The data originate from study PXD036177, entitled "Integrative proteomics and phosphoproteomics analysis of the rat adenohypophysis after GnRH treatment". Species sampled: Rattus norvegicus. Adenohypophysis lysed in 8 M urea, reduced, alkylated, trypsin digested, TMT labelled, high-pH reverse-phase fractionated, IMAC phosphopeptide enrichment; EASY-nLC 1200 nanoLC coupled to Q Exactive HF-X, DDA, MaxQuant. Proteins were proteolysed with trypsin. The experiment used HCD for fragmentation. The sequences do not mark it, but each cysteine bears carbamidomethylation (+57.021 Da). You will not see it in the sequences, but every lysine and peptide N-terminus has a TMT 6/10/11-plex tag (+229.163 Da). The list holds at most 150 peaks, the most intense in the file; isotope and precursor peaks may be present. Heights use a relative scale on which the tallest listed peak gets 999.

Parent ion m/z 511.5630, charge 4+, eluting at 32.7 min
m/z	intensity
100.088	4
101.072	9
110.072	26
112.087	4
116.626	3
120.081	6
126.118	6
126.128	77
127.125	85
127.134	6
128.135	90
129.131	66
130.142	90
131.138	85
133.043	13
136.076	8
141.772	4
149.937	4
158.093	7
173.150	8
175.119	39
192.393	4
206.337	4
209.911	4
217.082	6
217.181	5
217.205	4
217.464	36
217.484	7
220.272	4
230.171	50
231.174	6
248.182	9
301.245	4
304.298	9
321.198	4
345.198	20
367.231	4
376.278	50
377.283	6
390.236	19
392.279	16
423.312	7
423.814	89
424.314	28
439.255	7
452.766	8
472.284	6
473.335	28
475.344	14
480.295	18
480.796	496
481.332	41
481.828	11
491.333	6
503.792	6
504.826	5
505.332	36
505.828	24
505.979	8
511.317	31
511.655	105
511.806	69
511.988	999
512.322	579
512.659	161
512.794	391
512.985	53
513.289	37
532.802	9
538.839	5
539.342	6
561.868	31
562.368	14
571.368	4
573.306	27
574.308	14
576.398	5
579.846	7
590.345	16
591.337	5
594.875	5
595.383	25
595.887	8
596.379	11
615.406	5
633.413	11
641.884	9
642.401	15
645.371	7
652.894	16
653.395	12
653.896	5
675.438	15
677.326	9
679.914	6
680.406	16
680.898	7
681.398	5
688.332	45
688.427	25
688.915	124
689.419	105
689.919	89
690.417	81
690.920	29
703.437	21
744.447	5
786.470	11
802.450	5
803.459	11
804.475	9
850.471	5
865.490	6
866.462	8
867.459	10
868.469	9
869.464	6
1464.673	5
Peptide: KPVPELCQGTVK, probability 0.90
Molecular formula: C83[13C]12H162N19[15N]3O24S; Error: +3.0 ppm; Explained intensity: 16%; Bonds covered: 8 of 11
Assignments: 128.135 = reporter; 130.142 = reporter; 131.138 = reporter; 127.125 = reporter; 126.128 = reporter; 129.131 = reporter; 376.278 = y1; 230.171 = intact tag; 505.332 = b5^2; 561.868 = b6^2; 573.306 = y8-H2O^2; 392.279 = b3^2; 475.344 = y2; 562.368 = b6^2 iso1; 133.043 = C(cam) immonium; 633.413 = y4; 101.072 = Q immonium; 641.884 = b7^2; 127.134 = reporter; 231.174 = intact tag iso1; 377.283 = y1 iso1; 126.118 = reporter; 576.398 = y3; 615.406 = y4-H2O; 744.447 = y5-NH3